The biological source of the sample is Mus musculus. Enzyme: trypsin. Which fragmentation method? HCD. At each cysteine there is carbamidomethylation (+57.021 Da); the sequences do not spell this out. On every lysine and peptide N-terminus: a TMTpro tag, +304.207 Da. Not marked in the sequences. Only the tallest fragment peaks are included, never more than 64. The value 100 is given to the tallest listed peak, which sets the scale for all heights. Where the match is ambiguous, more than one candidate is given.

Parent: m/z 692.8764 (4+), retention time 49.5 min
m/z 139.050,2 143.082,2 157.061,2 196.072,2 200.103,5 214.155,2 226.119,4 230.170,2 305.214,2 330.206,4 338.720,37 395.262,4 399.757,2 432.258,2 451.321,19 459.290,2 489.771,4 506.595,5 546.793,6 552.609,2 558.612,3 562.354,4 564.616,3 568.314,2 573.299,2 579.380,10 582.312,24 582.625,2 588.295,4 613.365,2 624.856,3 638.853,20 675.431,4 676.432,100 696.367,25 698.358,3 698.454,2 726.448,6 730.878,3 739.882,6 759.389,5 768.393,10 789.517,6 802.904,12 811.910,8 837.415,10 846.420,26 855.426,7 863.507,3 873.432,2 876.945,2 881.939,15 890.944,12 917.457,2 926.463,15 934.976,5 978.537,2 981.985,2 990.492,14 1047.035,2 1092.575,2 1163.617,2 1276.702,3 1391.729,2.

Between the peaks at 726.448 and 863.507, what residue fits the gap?
The gap comes to 137.059. The residue that fits is histidine (H), residue mass 137.059.

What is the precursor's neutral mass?
Taking the proton mass 1.00728 off the m/z and then multiplying by 4 gives 2767.476 Da.

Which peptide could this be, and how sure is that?
PGPGLHDNAIDSGSSAAQLPQK
Estimated confidence: firm, 99%

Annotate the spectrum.
y1 451.32, y2 579.38, y3 676.43, y3++ 338.72, y4 789.52, y4++ 395.26, b2 459.29, b4 613.37, b5 726.45, b6 863.51, b6++ 432.26, b7 978.54, b7++ 489.77, b8 1092.58, b8++ 546.79, b9 1163.62, b9++ 582.31, b10 1276.70, b10++ 638.85, b11 1391.73, b11++ 696.37, b12++ 739.88, b13++ 768.39, b14++ 811.91, b15++ 855.43, b16++ 890.94, b17++ 926.46, b18++ 990.49, b19++ 1047.04, y2-NH3 562.35, y3-NH3++ 330.21, b12-H2O++ 730.88, b13-H2O++ 759.39, b14-H2O++ 802.90, b15-H2O++ 846.42, b16-H2O++ 881.94, b17-H2O++ 917.46, b18-NH3++ 981.99, a5 698.45, AA internal 143.08, AQ internal 200.10, PQ internal 226.12, intact tag 305.21

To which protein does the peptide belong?
Syndecan-3 (Sdc3, Q64519), residues 356 to 377.

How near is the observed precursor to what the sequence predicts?
Using the theoretical m/z of 692.8760, one obtains an error of +0.5 ppm.

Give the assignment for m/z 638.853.
m/z: 638.853 | Ion: b10++ | Description: the first 10 residues (PGPGLHDNAI), charge 2+